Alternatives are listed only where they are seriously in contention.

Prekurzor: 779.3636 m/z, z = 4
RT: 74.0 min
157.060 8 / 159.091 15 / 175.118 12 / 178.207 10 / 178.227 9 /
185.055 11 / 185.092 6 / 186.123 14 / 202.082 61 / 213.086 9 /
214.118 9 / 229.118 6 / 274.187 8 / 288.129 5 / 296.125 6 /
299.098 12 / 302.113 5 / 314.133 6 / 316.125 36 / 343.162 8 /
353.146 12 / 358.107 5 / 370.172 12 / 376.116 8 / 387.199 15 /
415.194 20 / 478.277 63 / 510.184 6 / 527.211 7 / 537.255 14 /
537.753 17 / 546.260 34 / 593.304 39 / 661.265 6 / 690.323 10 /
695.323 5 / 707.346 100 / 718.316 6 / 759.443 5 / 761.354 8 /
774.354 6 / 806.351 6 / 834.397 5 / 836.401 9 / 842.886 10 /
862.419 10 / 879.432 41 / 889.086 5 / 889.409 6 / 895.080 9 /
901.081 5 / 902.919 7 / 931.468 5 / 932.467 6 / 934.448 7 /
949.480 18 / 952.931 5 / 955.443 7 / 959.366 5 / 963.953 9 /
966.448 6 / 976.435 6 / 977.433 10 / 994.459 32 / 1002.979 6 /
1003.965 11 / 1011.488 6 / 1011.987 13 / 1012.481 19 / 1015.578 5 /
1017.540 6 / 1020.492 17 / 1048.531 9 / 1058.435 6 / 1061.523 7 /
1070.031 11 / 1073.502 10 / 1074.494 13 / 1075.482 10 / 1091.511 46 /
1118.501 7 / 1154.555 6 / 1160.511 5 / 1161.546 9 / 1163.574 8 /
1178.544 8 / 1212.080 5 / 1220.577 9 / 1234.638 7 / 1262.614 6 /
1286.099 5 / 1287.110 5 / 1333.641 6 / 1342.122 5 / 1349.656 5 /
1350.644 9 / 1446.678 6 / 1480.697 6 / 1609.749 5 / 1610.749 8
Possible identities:
#1 SNNVEMDWVLK(gg)HTGPNSPDTANDGFVR 0.99
Modifications: a diglycine remnant of ubiquitin on K11; Chemical formula: C132H200N40O46S; Explained intensity: 76%; Bond coverage: 20 of 26; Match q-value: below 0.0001; Taxon: Homo sapiens
Identified fragments: 159.091 imm. W, 175.118 y1, 185.055 b2-NH3, 185.092 internal SP, 186.123 internal NV-CO, 202.082 b2, 213.086 internal PD, 214.118 internal NV, 229.118 internal VE, 274.187 y2, 288.129 a3, 296.125 internal PDT-H2O, 299.098 b3-NH3, 302.113 internal DW, 314.133 internal PDT, 316.125 b3, 343.162 internal NVE, 358.107 internal EMD-H2O, 370.172 internal TGPN, 376.116 internal EMD, 387.199 a4, 415.194 b4, 478.277 y4, 527.211 b5-NH3, 537.255 y10-H2O++, 537.753 y10-H2O++ 13C, 546.260 y10++, 593.304 y5, 690.323 y6-NH3, 695.323 y13++, 707.346 y6, 761.354 y7-NH3, 774.354 y15++, 842.886 y16++, 879.432 y8, 902.919 b15-H2O++, 955.443 y17-NH3++, 959.366 b8-NH3, 963.953 y17++, 977.433 y9-NH3, 994.459 y9, 1003.965 b17-NH3++, 1011.488 y18-H2O++, 1011.987 y18-NH3++, 1012.481 y18-NH3++ 13C, 1020.492 y18++, 1058.435 b9-NH3, 1061.523 y19-NH3++, 1070.031 y19++, 1073.502 y10-H2O, 1074.494 y10-NH3, 1091.511 y10, 1118.501 b19++, 1154.555 y20-NH3++, 1178.544 y11, 1212.080 y21-NH3++, 1220.577 y21++, 1286.099 y22++, 1342.122 y23-NH3++

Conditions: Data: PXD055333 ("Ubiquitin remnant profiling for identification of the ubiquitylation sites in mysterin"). The origin of the sample is Homo sapiens. HEK293T lysates trypsin-digested; K-ε-GG ubiquitin remnant peptides enriched (PTMScan kit); EASY-nLC 1200 C18 120-min gradient; Orbitrap Fusion Lumos DDA, HCD 30%. Experimental condition: strain: HEK293T; material: cells; genotype: mysterin RING finger mutant (H4014N) overexpression; extract: K-ε-GG ubiquitin remnant peptide enrichment. For digestion, trypsin was used. Mass spectrometer: Orbitrap Fusion Lumos. Fragmentation method: HCD.